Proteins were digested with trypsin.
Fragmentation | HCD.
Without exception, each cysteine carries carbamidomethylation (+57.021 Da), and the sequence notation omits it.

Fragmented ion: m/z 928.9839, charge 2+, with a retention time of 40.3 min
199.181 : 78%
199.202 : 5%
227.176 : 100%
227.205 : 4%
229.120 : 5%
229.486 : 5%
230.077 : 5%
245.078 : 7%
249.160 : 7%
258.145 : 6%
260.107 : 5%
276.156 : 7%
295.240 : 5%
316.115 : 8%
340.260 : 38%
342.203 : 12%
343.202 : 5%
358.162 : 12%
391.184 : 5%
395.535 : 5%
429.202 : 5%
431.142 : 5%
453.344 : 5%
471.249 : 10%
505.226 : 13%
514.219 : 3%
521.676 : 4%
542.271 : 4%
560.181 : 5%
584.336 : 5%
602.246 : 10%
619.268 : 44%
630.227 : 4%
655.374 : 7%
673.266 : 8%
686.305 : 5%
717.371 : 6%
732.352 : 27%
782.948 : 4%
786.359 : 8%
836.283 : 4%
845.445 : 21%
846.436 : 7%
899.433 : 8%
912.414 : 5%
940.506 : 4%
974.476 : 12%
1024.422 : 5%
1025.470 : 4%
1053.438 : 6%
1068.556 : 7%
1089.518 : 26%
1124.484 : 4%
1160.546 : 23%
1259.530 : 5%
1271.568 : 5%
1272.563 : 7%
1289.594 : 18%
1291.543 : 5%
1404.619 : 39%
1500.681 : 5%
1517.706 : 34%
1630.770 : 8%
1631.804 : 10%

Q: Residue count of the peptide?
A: A total of 16 residues.

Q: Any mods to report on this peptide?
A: None.

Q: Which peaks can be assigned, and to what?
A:
ion	m/z
y2 +EK	276.156
y3 +D	391.184
y4 +N	505.226
y5 +N	619.268
y6 +I	732.352
y7 +L	845.445
y8 +E	974.476
y9 +D	1089.518
y10 +A	1160.546
y11 +E	1289.594
y12 +D	1404.619
y13 +L	1517.706
y14 +I	1630.770
b2 +LL	227.176
b3 +I	340.260
b4 +L	453.344
y2-H2O	258.145
y5-NH3	602.246
y11-H2O	1271.568
y11-NH3	1272.563
y13-NH3	1500.681
a2	199.181
internal-LD	229.120
internal-ND	230.077
internal-DE	245.078
internal-DEA	316.115
internal-ILD	342.203
internal-LDE	358.162
internal-LDEA	429.202
internal-DEAD	431.142
internal-ILDE	471.249

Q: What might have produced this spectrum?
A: LLILDEADELINNDEK
Reliability: high

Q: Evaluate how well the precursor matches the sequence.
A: Computed m/z 928.9780, giving +6.3 ppm error.

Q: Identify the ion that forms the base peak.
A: The signal at m/z 227.176 corresponds to b2, namely the first 2 residues (LL), charge 1+.

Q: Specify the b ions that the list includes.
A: b2, b3 and b4.

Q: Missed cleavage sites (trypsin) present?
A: No site was missed.